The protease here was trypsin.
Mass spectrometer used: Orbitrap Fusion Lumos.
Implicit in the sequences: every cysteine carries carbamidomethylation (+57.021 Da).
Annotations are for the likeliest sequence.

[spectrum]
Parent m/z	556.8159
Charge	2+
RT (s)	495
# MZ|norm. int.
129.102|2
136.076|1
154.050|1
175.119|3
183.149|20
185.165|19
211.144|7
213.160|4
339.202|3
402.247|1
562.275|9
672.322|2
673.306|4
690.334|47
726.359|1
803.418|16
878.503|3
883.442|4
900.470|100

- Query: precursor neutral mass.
  A neutral mass of 1111.617 Da follows from (m/z − 1.00728) × 2.

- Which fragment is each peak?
  175.119  y1 +R
402.247  y3 +NI
562.275  y4 +C
690.334  y5 +Q
803.418  y6 +I
900.470  y7 +P
213.160  b2 +VI
673.306  y5-NH3
883.442  y7-NH3
185.165  a2
183.149  int(IP-CO)
211.144  int(IP)
339.202  int(PIQ)
726.359  int(PIQCNI)

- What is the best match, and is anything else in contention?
  VIPIQCNIR - 99%

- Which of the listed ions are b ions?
  b2.

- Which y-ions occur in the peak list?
  y1, y3, y4, y5, y6 and y7.

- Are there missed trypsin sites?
  No missed sites.

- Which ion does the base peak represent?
  m/z 900.470 is assigned as y7, that is, the last 7 residues (PIQCNIR), charge 1+.